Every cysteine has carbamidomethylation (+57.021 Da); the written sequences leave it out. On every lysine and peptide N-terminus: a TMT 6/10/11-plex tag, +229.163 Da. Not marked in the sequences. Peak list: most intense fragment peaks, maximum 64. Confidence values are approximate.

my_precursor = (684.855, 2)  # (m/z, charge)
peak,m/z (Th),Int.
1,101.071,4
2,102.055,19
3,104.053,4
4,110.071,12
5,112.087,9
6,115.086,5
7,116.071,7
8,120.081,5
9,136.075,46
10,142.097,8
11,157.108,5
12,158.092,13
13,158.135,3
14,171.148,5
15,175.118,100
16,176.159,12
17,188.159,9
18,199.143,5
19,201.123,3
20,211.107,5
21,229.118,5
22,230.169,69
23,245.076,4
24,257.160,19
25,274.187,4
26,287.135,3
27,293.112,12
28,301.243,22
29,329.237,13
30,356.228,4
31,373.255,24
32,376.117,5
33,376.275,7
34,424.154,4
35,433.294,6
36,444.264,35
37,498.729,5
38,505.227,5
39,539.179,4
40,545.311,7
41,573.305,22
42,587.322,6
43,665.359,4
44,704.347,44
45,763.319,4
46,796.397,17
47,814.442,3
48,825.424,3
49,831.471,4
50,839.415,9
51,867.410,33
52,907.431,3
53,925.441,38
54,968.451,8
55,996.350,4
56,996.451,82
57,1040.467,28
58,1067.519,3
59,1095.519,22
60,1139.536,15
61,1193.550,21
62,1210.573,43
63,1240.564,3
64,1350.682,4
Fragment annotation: y1 +R = 175.12, y2 +V = 274.19, y3 +V = 373.26, y5 +YE = 665.36, y6 +M = 796.40, y7 +E = 925.44, y8 +D = 1040.47, b1 +V = 329.24, b2 +D = 444.26, b3 +E = 573.31, b4 +M = 704.35, b5 +Y = 867.41, b6 +E = 996.45, b7 +V = 1095.52, y1-H2O = 157.11, y1-NH3 = 158.09, y2-NH3 = 257.16, y3-NH3 = 356.23, y7-H2O = 907.43, a1 = 301.24, a3 = 545.31, a5 = 839.42, a6 = 968.45, a7 = 1067.52, int VV-CO = 171.15, int VV = 199.14, int EV-CO = 201.12, int EV-H2O = 211.11, int EV = 229.12, int DE = 245.08, int YE = 293.11, int DEM = 376.12, int EMY = 424.15, int DEMY = 539.18, E immonium = 102.06, M immonium = 104.05, R-NH3 immonium = 112.09, Y immonium = 136.08, intact tag = 230.17
Possible peptides:
1. VDEMYEVVR: 99%
Mods: only the fixed ones
Calculated mass: 1367.6958 Da
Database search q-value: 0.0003
Protein's organism: Nematostella vectensis
Order not fixed by the main ion series: none

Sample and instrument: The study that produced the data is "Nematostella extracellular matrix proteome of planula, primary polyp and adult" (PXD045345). The sample comes from Nematostella vectensis. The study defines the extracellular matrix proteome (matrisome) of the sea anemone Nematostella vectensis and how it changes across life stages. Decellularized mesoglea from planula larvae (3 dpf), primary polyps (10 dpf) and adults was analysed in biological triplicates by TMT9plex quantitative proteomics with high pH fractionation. The sample: material: decellularized mesoglea (extracellular matrix). Proteins were cut into peptides with trypsin. Recorded on Q Exactive.